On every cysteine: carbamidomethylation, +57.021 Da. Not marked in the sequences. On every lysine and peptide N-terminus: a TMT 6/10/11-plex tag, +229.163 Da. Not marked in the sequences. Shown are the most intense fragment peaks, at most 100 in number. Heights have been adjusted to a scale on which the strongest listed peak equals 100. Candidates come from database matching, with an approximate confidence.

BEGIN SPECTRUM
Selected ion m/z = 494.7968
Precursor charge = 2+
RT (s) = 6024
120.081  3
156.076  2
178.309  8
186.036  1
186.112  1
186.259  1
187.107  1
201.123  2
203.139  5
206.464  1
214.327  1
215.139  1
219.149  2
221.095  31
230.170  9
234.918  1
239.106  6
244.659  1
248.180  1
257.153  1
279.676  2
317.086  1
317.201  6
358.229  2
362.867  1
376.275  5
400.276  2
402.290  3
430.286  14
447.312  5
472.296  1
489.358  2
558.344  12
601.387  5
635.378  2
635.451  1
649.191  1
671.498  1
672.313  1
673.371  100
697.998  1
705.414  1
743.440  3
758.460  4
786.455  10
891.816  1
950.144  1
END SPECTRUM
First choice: SLQDIIA - 0.90
Modifications: only the fixed ones
Formula: C41[13C]4H78N9[15N]O14
Mass error: -1.3 ppm
Bonds covered: 5 of 6
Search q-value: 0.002
Protein match: ATP synthase F(1) complex catalytic subunit beta, mitochondrial (Atp5f1b, P56480)
Protein positions: 433-439
Precursor neutral mass: 987.579 Da
Identified fragments: 673.37 (b4); 430.29 (b2); 558.34 (b3); 786.46 (b5); 230.17 (tag ion); 317.20 (b1); 203.14 (y2); 758.46 (a5); 402.29 (a2)

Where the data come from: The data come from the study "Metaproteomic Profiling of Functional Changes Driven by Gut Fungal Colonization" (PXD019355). The sample was sourced from Mus musculus. Sample details: material: jejunal tissue. Proteolytic enzyme: trypsin. How were the spectra acquired? On Orbitrap Fusion Lumos, using HCD.